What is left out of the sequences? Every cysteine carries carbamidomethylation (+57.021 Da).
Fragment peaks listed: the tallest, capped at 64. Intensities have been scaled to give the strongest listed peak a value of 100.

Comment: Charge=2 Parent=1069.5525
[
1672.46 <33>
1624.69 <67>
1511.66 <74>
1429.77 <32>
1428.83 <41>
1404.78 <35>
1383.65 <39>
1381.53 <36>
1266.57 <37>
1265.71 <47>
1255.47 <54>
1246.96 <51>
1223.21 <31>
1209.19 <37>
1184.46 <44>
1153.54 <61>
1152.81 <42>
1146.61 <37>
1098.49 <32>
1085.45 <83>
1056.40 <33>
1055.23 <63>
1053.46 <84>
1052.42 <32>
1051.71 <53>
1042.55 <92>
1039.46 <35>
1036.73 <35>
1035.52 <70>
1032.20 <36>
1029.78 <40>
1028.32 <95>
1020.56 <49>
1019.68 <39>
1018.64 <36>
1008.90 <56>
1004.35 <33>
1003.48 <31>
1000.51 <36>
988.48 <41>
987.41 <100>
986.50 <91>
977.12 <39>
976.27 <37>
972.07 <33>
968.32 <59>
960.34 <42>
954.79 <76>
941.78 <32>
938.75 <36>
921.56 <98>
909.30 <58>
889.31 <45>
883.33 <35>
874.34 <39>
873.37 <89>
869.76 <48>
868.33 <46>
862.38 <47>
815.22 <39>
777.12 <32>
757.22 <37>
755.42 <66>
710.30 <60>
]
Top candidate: DDIAVLQQAVVIYTEEFGK (near certain, 99%)
Modified residues: none; Matched intensity: 32%; Bonds covered: 10 of 18; Order not shown by the fragments: D1-A4, T14-K19
Fragment matches:
710.30: y(6)
873.37: y(7)
986.50: y(8)
1085.45: y(9)
1184.46: y(10)
1255.47: y(11)
1383.65: y(12)
1511.66: y(13)
1624.69: y(14)
862.38: y(15)^2
755.42: b(7)
883.33: b(8)
1053.46: b(10)
1265.71: b(12)
1428.83: b(13)
874.34: y(7) M+1
1266.57: b(12) M+1
1429.77: b(13) M+1

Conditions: Cleaved with trypsin. The technique used to fragment the peptides was CID. Fragment masses are of low resolution, good to about 0.5 m/z.